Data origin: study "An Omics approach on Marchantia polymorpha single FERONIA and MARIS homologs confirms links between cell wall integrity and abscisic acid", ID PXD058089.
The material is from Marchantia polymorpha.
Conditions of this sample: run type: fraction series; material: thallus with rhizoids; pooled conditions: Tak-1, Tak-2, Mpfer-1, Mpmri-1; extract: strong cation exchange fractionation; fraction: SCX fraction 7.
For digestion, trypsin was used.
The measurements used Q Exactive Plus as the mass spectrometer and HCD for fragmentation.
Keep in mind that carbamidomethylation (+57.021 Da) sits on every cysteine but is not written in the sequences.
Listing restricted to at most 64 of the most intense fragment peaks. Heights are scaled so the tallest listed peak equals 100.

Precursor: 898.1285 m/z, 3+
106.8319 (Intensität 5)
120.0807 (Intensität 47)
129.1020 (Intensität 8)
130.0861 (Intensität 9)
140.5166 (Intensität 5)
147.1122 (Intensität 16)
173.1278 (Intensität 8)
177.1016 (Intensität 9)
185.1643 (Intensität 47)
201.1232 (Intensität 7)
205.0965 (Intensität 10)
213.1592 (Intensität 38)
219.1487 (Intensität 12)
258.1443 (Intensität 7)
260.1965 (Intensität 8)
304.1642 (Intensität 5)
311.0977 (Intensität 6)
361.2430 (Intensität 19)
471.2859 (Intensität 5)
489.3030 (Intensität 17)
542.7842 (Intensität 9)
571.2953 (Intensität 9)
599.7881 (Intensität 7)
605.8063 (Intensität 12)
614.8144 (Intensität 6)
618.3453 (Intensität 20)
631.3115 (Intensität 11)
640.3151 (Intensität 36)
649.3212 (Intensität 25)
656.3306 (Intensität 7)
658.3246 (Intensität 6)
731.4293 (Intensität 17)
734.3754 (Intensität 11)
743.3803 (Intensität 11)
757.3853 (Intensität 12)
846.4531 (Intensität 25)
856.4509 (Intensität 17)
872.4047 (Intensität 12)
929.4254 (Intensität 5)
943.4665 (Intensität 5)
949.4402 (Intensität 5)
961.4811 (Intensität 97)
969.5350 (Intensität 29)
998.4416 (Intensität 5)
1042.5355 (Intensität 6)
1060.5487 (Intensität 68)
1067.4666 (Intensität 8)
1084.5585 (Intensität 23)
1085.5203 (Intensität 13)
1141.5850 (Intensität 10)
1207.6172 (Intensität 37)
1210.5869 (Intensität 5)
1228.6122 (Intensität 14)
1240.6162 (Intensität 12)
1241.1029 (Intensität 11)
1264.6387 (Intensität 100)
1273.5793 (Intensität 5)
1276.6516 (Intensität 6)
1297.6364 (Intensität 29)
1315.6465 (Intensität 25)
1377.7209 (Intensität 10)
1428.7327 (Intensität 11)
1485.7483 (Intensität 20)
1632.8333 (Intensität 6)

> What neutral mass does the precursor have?
Mass (neutral) 2691.364 Da, computed as (m/z − 1.00728) × 3.

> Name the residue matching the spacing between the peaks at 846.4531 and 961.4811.
The peaks are 115.0280 apart, matching aspartate (D) with residue mass 115.0269.

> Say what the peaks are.
147.1122 = y1+, 260.1965 = y2+, 361.2430 = y3+, 489.3030 = y4+, 618.3453 = y5+, 731.4293 = y6+, 846.4531 = y7+, 961.4811 = y8+, 1060.5487 = y9+, 1207.6172 = y10+, 1264.6387 = y11+, 1377.7209 = y12+, 1240.6162 = y23++, 213.1592 = b2+, 757.3853 = b7+, 856.4509 = b8+, 969.5350 = b9+, 1084.5585 = b10+, 542.7842 = b10++, 1141.5850 = b11+, 571.2953 = b11++, 1228.6122 = b12+, 614.8144 = b12++, 1315.6465 = b13+, 658.3246 = b13++, 1428.7327 = b14+, 1485.7483 = b15+, 743.3803 = b15++, 1632.8333 = b16+, 129.1020 = y1-H2O+, 130.0861 = y1-NH3+, 943.4665 = y8-H2O+, 1042.5355 = y9-H2O+, 605.8063 = b12-H2O++, 1297.6364 = b13-H2O+, 649.3212 = b13-H2O++, 734.3754 = b15-H2O++, 185.1643 = a2+, 173.1278 = internal SL-CO, 177.1016 = internal GF-CO, 201.1232 = internal SL, 205.0965 = internal GF, 258.1443 = internal SLG, 304.1642 = internal GFV, 120.0807 = immonium F

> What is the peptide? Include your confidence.
VLTDGRDVLDGSSLGFVDDLEQTLK (confidence 0.99)

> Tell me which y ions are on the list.
y1, y2, y3, y4, y5, y6, y7, y8, y9, y10, y11, y12 and y23.

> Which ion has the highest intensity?
The annotation at m/z 1264.6387 is y11+, which stands for the last 11 residues (GFVDDLEQTLK), charge 1+.